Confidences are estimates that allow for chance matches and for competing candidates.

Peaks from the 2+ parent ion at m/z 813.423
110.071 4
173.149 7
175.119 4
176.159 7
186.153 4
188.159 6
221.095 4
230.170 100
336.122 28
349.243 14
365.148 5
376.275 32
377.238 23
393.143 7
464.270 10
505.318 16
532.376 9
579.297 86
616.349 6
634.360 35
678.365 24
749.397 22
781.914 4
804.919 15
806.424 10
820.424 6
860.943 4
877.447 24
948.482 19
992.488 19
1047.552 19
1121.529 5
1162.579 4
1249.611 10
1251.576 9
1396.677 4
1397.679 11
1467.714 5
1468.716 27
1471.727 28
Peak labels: {"y1": 376.28, "y2": 505.32, "y3": 634.36, "y5": 820.42, "y7": 948.48, "y8": 1047.55, "y9": 1162.58, "y10": 1249.61, "b1": 377.24, "b2": 464.27, "b3": 579.30, "b4": 678.37, "b5": 749.40, "b6": 806.42, "b8": 992.49, "b9": 1121.53, "y3-H2O": 616.35, "a1": 349.24, "intact tag": 230.17}
Candidates, best first:
#1 [TMT6plex]-FSDVAGADEEK[TMT6plex]	99%
PTMs: a TMT 6/10/11-plex tag on the N-terminus and a TMT 6/10/11-plex tag on K11; Elemental formula: C65[13C]8H114N14[15N]2O25; Calculated monoisotopic mass: 1624.8350 Da; Share of listed intensity explained: 68%; Cleavages seen: 9 of 10; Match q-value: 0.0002; Order not shown by the fragments: A7-D8

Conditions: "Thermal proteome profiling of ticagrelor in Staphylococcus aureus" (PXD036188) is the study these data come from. Sample: Staphylococcus aureus. Two-dimensional thermal proteome profiling (temperature and ticagrelor concentration) was used to find proteins whose stability or abundance changes when Staphylococcus aureus lysate or live cells are exposed to the antiplatelet drug ticagrelor. This was part of a study of drug combinations in Gram-positive bacteria, where ticagrelor synergised with cationic antibiotics. Experimental condition: tmt mix: ticagrelor doses and temperatures (2D thermal proteome profiling). Proteolysis was carried out with trypsin. The mass spectrometer used for acquisition was Q Exactive.